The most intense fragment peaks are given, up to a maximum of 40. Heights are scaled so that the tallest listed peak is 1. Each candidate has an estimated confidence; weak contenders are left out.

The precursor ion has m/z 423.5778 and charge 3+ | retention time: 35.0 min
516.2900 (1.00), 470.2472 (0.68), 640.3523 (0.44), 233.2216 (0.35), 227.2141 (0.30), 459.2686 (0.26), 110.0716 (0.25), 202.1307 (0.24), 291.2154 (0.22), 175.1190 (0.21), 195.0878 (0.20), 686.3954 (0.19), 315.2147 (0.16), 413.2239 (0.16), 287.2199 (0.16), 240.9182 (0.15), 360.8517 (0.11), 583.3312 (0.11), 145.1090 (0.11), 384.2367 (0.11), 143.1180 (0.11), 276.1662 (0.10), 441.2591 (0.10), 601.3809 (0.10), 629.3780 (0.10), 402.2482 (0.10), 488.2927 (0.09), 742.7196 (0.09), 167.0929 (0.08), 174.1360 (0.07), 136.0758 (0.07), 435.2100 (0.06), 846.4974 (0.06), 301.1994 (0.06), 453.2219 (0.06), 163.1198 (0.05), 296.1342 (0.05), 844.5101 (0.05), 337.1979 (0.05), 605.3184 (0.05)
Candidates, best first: {"[iTRAQ4plex]-GISGGIGIGHTR": "confident"}
Modified residues: an iTRAQ 4-plex tag on the N-terminus; Formula: C51[13C]3H93N18[15N]O16; Theoretical neutral mass: 1267.7119 Da; Backbone bonds with an ion: 11 of 11; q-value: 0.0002; Protein: Glutamine--fructose-6-phosphate aminotransferase [isomerizing] (glmS, Q5F584); Protein's organism: Neisseria gonorrhoeae; Stretches of unproven order: none
Interpreted peaks: 175.1190 = y1, 276.1662 = y2, 413.2239 = y3, 470.2472 = y4, 583.3312 = y5, 640.3523 = y6, 202.1307 = b1, 315.2147 = b2, 402.2482 = b3, 459.2686 = b4, 516.2900 = b5, 629.3780 = b6, 686.3954 = b7, 453.2219 = y4-NH3, 384.2367 = b3-H2O, 441.2591 = b4-H2O, 174.1360 = a1, 287.2199 = a2, 488.2927 = a5, 601.3809 = a6, 167.0929 = internal GH-CO, 195.0878 = internal GH, 296.1342 = internal GHT, 110.0716 = immonium H, 145.1090 = tag ion

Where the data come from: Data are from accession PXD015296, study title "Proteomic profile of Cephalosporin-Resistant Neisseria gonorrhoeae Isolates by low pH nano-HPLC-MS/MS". Species sampled: Neisseria gonorrhoeae. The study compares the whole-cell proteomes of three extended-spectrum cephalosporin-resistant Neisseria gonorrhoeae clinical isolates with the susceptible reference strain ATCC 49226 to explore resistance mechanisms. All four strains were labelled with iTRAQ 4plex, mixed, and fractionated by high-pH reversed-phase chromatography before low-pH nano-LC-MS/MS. Experimental condition: material: cells; medium: GC agar; time: 20 h growth; extract: whole-cell lysate, tryptic peptides; itraq channels: reference strain ATCC 49226 (114) and three cephalosporin-resistant clinical isolates (115, 116, 117). Peptides were produced with trypsin as the protease. Run on Q Exactive.